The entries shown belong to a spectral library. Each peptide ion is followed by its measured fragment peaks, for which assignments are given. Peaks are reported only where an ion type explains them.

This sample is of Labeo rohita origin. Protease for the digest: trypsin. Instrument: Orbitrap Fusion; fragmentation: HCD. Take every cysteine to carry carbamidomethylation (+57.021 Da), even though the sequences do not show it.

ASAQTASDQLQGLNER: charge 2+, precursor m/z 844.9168
101.070 199 imm(Q)
175.118 388 y1
212.101 510 b3-H2O
588.303 551 y5
716.362 442 y6
829.441 544 y7
1072.522 360 y9
1159.557 999 y10
1230.589 864 y11
1331.646 803 y12
Conf.: high, 99%

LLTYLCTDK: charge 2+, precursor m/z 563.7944
129.101 189 y1-H2O
130.085 38 y1-NH3
133.042 26 imm(C(cam))
136.075 203 imm(Y)
147.112 74 y1
187.143 36 int LT-CO
197.127 54 int LT-H2O
199.179 793 a2
215.138 76 int LT
227.174 241 b2
237.122 113 int TY-CO
247.106 27 int TY-H2O
249.158 118 int YL-CO
262.139 39 y2
265.117 77 int TY
274.121 24 int LC
277.154 39 int YL
310.212 43 b3-H2O
328.221 44 b3
360.190 23 int LTY-H2O
363.186 115 y3
377.109 28 int CTD
378.200 61 int LTY
441.702 24 y7-H2O++
490.194 35 int LCTD
498.244 79 y8-H2O++
505.202 26 y4-H2O
523.215 263 y4
554.786 83 prec-H2O++
636.298 336 y5
799.361 264 y6
882.399 33 y7-H2O
900.407 999 y7
995.480 38 y8-H2O
1013.492 151 y8
Conf.: high, 99%